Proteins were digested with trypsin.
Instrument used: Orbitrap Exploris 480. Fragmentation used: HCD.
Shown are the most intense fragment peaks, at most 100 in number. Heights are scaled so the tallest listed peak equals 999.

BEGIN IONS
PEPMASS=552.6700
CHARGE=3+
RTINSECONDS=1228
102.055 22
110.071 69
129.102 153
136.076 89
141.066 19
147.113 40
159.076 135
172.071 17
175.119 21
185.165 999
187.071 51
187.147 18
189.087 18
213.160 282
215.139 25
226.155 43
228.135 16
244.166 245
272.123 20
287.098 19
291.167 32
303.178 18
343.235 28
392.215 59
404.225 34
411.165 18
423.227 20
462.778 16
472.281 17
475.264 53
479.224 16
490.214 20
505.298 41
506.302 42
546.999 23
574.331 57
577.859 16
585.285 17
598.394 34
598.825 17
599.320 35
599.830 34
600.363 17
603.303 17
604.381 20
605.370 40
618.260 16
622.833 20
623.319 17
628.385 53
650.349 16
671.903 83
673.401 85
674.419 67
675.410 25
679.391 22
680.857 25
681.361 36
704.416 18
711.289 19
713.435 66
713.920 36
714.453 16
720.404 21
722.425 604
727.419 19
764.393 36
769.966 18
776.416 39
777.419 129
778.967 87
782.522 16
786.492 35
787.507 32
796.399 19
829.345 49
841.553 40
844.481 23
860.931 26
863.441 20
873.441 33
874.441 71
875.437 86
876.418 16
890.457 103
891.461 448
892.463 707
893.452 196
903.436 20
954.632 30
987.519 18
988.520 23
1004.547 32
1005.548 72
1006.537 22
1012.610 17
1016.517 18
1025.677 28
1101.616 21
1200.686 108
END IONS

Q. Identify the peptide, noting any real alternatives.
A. VITSTEALKLKEVPK
Match probability: 99%
Also possible: nothing close

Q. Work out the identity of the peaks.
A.
y1 147.113
y2 244.166
y3 343.235
y4 472.281
y5 600.363
y7 841.553
y8 954.632
y9 1025.677
y10(2+) 577.859
y11(2+) 628.385
y12(2+) 671.903
y13(2+) 722.425
y14(2+) 778.967
b2 213.160
y1-H2O 129.102
y2-H2O 226.155
y13-NH3(2+) 713.920
y14-H2O(2+) 769.966
a2 185.165
prec-NH3(3+) 546.999
imm(E) 102.055
Further peaks fit a co-eluting peptide: DADGKETEYSADHIVVATGAR (4+), giving y1 175.119, b2 187.071, y3 303.178, y4 404.225, y5 475.264, y6 574.331, y7 673.401